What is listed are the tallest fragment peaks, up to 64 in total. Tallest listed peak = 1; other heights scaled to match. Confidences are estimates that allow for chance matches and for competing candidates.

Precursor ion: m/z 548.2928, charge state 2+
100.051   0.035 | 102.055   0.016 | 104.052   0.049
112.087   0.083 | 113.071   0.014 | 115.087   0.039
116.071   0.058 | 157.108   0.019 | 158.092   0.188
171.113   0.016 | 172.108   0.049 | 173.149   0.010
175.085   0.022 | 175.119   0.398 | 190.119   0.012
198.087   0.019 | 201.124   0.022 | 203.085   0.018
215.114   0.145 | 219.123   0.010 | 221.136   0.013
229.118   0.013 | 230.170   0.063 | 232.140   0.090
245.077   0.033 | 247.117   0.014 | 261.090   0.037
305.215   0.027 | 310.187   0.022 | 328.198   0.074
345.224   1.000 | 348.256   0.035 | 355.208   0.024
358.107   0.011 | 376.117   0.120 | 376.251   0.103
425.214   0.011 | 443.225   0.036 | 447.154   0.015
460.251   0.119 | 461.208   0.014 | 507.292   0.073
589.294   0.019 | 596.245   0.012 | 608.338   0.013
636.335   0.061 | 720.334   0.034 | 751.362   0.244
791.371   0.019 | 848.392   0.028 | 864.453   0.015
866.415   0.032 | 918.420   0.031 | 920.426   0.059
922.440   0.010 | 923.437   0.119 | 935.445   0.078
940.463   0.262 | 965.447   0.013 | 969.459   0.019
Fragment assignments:
ion	m/z
y1	175.119
y2	232.140
y3	345.224
y4	460.251
y5	589.294
y6	720.334
b1	376.251
b2	507.292
b3	636.335
b4	751.362
b5	864.453
y1-H2O	157.108
y1-NH3	158.092
y2-NH3	215.114
y3-NH3	328.198
y4-NH3	443.225
a1	348.256
a3	608.338
int LG	171.113
int DL-CO	201.124
int DL	229.118
int ED	245.077
int ME	261.090
int MED-H2O	358.107
int MED	376.117
Imm-E	102.055
Imm-M	104.052
Imm-R-NH3	112.087
tag ion	305.215
Peptide call: [TMTpro]-AMEDLGR
Confidence in the match: very high, 99%
PTMs: a TMTpro tag on the N-terminus; Formula: C39[13C]7H79N11[15N]2O15S; Monoisotopic mass: 1094.5715 Da; Mass error: -0.4 ppm; Cleavages seen: 6 of 6; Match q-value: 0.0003; Protein: Long-chain-fatty-acid--CoA ligase 1 (ACSL1, P33121); Protein positions: 250-256; Neutral mass: 1094.571 Da; Stretches of unproven order: none

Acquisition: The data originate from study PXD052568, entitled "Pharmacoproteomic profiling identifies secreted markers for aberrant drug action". Species sampled: Homo sapiens. Sample details: strain: HepaRG. Digest: trypsin.